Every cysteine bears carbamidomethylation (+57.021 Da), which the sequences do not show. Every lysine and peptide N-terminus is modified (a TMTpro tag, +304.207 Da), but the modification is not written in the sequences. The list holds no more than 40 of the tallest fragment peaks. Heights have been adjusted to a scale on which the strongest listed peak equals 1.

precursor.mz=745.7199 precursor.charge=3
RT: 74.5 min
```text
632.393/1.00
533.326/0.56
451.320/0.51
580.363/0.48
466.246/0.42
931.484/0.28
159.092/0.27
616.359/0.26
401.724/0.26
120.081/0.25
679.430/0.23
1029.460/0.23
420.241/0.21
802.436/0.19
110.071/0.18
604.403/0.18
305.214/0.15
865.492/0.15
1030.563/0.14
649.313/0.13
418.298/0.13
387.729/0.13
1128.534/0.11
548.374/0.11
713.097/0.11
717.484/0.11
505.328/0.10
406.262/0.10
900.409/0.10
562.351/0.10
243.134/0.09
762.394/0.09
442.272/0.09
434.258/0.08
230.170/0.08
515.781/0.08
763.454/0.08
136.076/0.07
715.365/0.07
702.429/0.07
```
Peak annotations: 159.092 (immonium W) | 243.134 (internal LE) | 305.214 (tag ion) | 406.262 (a1) | 434.258 (b1) | 451.320 (y1) | 505.328 (a2) | 533.326 (b2) | 562.351 (y2-H2O) | 580.363 (y2) | 616.359 (b3-H3PO4) | 679.430 (y3) | 802.436 (b4-H3PO4) | 865.492 (y5) | 931.484 (b5-H3PO4) | 1029.460 (b5) | 1030.563 (b6-H3PO4) | 1128.534 (b6)
Proposed sequence: EVT[+79.9663]WEVLEGEVEK (0.99)
Modified residues: phosphorylation on T3
Elemental formula: C85[13C]14H158N17[15N]4O34P
Precursor error: +0.4 ppm
Explained intensity: 51%
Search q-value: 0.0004
Source protein: Lupus La protein (SSB, P05455)
Location: 300-312
Organism: Homo sapiens

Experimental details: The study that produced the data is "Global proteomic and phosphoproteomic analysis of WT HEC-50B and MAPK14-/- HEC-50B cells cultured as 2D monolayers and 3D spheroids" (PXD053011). The sample was sourced from Homo sapiens. Conditions of this sample: strain: HEC-50B; material: cells; time: 12 days culture; extract: phosphopeptides (Fe-NTA enrichment); mixed conditions: wild type and MAPK14 knockout, 2D monolayer and 3D spheroid; fraction: 2. Digest: trypsin. Run on Orbitrap Exploris 480, fragmented with HCD.